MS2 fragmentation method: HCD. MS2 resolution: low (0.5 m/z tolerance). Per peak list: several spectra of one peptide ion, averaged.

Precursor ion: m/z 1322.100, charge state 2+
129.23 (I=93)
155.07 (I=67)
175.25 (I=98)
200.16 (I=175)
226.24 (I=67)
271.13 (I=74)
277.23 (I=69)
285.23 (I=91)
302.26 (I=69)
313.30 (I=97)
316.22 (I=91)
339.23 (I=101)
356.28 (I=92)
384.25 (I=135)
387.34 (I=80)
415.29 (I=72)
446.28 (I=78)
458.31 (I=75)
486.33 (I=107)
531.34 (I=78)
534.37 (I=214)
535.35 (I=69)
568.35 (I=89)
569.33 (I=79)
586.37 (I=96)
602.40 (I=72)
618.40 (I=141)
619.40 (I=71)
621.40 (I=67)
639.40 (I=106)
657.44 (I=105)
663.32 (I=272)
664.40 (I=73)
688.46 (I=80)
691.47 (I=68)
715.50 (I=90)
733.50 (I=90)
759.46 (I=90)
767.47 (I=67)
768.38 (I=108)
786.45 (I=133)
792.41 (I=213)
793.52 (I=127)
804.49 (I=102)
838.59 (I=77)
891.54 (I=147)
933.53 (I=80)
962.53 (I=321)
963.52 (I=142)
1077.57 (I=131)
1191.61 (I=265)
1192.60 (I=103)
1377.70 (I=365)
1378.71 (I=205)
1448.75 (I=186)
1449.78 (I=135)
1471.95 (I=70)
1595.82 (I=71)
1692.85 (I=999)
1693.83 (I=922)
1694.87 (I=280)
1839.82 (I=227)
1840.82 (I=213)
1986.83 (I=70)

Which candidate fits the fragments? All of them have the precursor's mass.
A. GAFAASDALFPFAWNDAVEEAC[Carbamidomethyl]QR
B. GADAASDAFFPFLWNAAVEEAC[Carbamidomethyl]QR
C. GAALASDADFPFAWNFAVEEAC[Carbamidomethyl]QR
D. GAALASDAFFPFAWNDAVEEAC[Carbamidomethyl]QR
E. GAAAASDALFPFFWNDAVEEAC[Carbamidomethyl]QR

D. Per candidate, the matched b and y ions number 16 for A, 7 for B, 13 for C, 21 for D and 12 for E.

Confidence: 0.99
Fragment annotation: 1692.85 is y_14+, 1693.83 is y_14+ iso1, 1377.70 is y_11+, 962.53 is y_8+, 663.32 is y_5+, 1191.61 is y_10+, 1839.82 is y_15+, 534.37 is y_4+, 1840.82 is y_15+ iso1, 792.41 is y_6+, 1378.71 is y_11+ iso1, 1448.75 is y_12+, 200.16 is b_3+, 891.54 is y_7+, 963.52 is y_8+ iso1, 384.25 is b_5+, 1449.78 is y_12+ iso1, 786.45 is b_9-H2O+, 1077.57 is y_9+, 793.52 is y_6+ iso1, 639.40 is b_8-H2O+, 657.44 is b_8+, 1192.60 is y_10+ iso1, 804.49 is b_9+, 175.25 is y_1+, 313.30 is b_4+, 586.37 is b_7+, 129.23 is b_2+, 356.28 is a_5+, 285.23 is y_2-H2O+ or a_4+, 568.35 is b_7-H2O+, 933.53 is b_10-H2O+, 446.28 is y_3-NH3+, 664.40 is y_5+ iso1, 1595.82 is y_13+, 1986.83 is y_16+, 535.35 is y_4+ iso1